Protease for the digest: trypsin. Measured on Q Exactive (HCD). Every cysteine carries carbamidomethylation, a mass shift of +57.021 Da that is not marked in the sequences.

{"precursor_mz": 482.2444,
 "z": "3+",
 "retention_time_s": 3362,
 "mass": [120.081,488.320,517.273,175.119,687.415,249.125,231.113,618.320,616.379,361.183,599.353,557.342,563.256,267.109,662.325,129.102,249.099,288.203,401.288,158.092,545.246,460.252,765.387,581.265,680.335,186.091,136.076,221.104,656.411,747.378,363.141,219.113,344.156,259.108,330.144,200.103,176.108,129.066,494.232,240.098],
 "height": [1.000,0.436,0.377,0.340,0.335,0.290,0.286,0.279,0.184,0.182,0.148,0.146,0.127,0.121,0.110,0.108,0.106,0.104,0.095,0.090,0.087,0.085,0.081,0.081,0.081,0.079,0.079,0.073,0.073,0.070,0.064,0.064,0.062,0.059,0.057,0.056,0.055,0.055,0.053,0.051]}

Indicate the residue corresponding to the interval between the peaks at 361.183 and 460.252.
The distance between the peaks is 99.069, which fits the residue mass of valine (V), 99.068.

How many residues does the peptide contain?
Residue count: 14.

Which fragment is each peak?
120.08: Imm-F
158.09: y1-NH3+
175.12: y1+
231.11: FT-H2O internal
249.10: b2-H2O+
249.13: FT internal
267.11: b2+
344.16: y3-NH3+
361.18: y3+
363.14: b4-H2O+
460.25: y4+
494.23: b5+
517.27: y5+
563.26: b6-H2O+
581.27: b6+
618.32: y6+
662.33: b7-H2O+
680.34: b7+
747.38: y7-H2O+
765.39: y7+

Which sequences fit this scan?
* EHGGLSVFTGVGER: secure